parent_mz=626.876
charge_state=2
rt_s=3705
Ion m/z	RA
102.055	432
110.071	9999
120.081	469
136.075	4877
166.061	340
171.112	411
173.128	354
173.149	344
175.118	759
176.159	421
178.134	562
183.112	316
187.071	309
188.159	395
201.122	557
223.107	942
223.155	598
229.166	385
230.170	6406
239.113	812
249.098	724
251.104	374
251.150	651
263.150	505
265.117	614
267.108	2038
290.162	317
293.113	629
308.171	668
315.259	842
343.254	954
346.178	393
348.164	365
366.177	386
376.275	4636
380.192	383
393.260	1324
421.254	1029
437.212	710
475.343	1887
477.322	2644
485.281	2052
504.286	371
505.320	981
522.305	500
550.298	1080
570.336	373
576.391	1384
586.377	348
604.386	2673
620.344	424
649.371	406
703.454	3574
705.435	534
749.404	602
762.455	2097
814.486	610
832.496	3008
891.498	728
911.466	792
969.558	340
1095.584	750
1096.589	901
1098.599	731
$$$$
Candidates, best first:
1) IGLHEVEVK[+229.1629] [firm]
Chemical formula: C54[13C]4H98N13[15N]O16
Share of listed intensity explained: 63%
Order taken from the database: none
Peak annotations: imm E at 102.06 | imm H at 110.07 | b2 at 171.11 | internal LH-CO at 223.16 | tag ion at 230.17 | internal HE-CO at 239.11 | internal HE-H2O at 249.10 | internal LH at 251.15 | internal HE at 267.11 | internal GLH at 308.17 | internal HEV-H2O at 348.16 | internal HEV at 366.18 | y1 at 376.28 | internal LHE at 380.19 | a4 at 393.26 | b4 at 421.25 | internal GLHE at 437.21 | y2 at 475.34 | y6++ at 485.28 | a5 at 522.31 | b5 at 550.30 | y8++ at 570.34 | y3-H2O at 586.38 | y3 at 604.39 | b6 at 649.37 | y4 at 703.45 | y5-H2O at 814.49 | y5 at 832.50 | y6 at 969.56

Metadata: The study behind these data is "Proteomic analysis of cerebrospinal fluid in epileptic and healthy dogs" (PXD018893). Species: Canis lupus familiaris. enzyme=trypsin. Measurements were performed with Q Exactive Plus as the instrument.